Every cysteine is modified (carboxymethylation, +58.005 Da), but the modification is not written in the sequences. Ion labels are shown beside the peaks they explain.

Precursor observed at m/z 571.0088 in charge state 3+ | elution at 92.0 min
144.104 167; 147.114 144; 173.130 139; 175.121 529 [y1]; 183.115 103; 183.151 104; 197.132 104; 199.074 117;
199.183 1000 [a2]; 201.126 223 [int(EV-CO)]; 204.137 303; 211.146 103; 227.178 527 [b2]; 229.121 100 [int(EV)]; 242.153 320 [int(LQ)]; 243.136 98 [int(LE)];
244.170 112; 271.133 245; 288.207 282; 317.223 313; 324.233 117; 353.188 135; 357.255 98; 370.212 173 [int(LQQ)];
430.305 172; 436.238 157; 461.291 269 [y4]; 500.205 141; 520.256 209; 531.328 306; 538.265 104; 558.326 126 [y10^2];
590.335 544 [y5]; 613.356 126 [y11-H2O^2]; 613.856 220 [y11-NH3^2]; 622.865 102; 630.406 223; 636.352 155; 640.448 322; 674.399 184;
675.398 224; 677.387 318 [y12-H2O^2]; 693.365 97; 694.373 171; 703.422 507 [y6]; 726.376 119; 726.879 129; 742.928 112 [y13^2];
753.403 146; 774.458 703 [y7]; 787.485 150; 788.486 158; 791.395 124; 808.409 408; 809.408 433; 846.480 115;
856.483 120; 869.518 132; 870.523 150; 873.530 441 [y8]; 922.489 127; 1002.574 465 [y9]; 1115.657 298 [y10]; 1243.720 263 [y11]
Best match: LLLQQLEVALETGKR
Conf.: almost certain, 99%
Also possible: none
Modifications: none
Precursor mass error: +0.4 ppm
Explained intensity: 50%
Backbone bonds with an ion: 10 of 14

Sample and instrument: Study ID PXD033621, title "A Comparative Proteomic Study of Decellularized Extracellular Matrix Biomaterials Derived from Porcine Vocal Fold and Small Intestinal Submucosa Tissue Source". Source organism: Sus scrofa. Experimental condition: material: small intestinal submucosa; treatment: decellularized (commercial). Proteins were subjected to digestion with trypsin. Analysis was carried out on Orbitrap Fusion.